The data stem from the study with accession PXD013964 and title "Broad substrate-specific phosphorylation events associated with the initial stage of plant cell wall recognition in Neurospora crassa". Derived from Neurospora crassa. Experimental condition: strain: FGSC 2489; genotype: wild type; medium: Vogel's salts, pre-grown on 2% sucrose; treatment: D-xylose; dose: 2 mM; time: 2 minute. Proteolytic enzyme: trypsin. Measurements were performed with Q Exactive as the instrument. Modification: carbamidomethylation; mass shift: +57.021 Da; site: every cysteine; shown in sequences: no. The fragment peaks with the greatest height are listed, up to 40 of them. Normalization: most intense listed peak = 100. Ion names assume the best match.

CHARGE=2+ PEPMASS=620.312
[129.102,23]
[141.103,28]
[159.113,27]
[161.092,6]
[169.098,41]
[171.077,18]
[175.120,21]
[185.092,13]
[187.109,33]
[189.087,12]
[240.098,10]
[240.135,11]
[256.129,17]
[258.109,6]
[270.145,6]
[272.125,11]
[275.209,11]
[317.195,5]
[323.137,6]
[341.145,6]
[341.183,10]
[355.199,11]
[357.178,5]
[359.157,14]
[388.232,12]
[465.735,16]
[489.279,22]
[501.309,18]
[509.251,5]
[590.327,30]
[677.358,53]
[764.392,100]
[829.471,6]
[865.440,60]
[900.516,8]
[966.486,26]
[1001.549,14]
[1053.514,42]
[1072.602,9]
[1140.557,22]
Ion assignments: 175.12 [y1] | 317.20 [y3] | 388.23 [y4] | 489.28 [y5] | 590.33 [y6] | 677.36 [y7] | 764.39 [y8] | 865.44 [y9] | 966.49 [y10] | 1053.51 [y11] | 1140.56 [y12] | 187.11 [b2] | 169.10 [b2-H2O] | 256.13 [b3-H2O] | 357.18 [b4-H2O] | 159.11 [a2] | 161.09 [internal ST-CO] | 171.08 [internal ST-H2O] | 189.09 [internal ST]
Best hit: VSSTTSSTTAAAR - near certain, 99%
Modifications: none
Molecular formula: C48H86N16O22
Source protein: ELK domain-containing protein (NCU04826, Q7S6K9)
Protein positions: 209-221
Measured neutral mass: 1238.609 Da